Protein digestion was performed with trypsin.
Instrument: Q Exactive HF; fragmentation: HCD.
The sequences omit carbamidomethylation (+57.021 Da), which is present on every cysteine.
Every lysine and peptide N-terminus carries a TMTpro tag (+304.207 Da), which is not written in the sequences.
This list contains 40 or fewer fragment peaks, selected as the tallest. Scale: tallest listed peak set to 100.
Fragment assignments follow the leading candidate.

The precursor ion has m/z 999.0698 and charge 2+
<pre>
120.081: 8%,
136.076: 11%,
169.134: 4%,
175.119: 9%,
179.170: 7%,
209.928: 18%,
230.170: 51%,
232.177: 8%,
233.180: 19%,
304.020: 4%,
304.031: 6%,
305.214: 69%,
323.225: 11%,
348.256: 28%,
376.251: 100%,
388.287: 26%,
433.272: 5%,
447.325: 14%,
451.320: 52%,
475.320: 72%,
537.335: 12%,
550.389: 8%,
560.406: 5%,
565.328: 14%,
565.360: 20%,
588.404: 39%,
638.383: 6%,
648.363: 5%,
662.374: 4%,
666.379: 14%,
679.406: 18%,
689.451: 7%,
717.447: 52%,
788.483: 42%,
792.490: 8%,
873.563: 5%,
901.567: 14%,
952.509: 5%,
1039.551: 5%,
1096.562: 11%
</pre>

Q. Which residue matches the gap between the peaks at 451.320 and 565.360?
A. Delta = 114.040; match: asparagine (N) (residue mass 114.043).

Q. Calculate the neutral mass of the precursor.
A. 1996.125 Da, which is the difference m/z − 1.00728 multiplied by 2.

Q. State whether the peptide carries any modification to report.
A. The answer is no.

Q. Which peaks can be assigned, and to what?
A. y1+ +K 451.320, y2+ +N 565.360, y3+ +N 679.406, y4+ +L 792.490, y6+ +SC 1039.551, b1+ +A 376.251, b2+ +V 475.320, b3+ +L 588.404, b4+ +E 717.447, b5+ +A 788.483, b6+ +L 901.567, y3-NH3+ 662.374, a1+ 348.256, a2+ 447.325, a3+ 560.406, a4+ 689.451, tag ion 305.214

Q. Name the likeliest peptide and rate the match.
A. AVLEALGSCLNNK
Confidence: high, 99%

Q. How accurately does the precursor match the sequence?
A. Referenced to the computed m/z of 999.0709, the error is -1.1 ppm.